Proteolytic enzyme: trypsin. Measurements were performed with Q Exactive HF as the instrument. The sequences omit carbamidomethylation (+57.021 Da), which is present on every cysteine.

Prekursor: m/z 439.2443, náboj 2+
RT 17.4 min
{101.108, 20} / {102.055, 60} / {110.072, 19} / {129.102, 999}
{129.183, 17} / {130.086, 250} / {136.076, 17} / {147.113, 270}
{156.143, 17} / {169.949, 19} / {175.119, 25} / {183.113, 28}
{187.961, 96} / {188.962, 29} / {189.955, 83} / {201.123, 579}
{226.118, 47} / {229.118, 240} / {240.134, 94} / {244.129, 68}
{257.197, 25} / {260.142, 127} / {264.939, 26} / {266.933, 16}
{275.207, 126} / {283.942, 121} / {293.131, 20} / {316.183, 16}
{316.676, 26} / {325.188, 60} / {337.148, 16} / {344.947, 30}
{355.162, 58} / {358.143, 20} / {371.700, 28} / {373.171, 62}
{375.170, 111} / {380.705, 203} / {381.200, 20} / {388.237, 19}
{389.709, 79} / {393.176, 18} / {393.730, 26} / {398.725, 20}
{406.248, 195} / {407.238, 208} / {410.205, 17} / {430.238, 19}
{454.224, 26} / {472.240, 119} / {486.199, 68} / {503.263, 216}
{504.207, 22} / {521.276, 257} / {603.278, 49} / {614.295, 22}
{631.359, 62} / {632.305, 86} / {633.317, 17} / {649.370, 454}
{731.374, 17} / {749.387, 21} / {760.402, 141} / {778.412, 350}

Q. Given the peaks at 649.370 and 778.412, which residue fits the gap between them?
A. The gap comes to 129.042. The residue that fits is glutamate (E), residue mass 129.043.

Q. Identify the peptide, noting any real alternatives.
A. VEKDMKK [high]

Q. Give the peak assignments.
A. 129.102 y1-H2O; 201.123 a2; 649.370 y5; 778.412 y6; 147.113 y1; 521.276 y4; 130.086 y1-NH3; 229.118 b2; 503.263 y4-H2O; 380.705 y6-H2O²⁺; 406.248 y3; 760.402 y6-H2O; 260.142 internal MK; 275.207 y2; 472.240 b4; 375.170 internal KDM; 389.709 y6²⁺; 244.129 internal KD; 373.171 internal EKD; 631.359 y5-H2O; 102.055 immonium E; 325.188 y5²⁺; 355.162 internal EKD-H2O; 603.278 b5; 316.676 y5-NH3²⁺; 257.197 y2-H2O; 381.200 y6-NH3²⁺; 101.108 immonium K; 388.237 y3-H2O; 430.238 p-H2O²⁺; 731.374 b6; 316.183 y5-H2O²⁺

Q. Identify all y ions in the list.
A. y1, y2, y3, y4, y5 and y6.

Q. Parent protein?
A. FUN14 domain-containing protein 2 (FUNDC2, Q9BWH2), residues 135 to 141.

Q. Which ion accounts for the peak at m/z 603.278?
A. mz=603.278; ion=b5; description=the first 5 residues (VEKDM), charge 1+

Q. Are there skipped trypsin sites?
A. 2: after K3 and K6.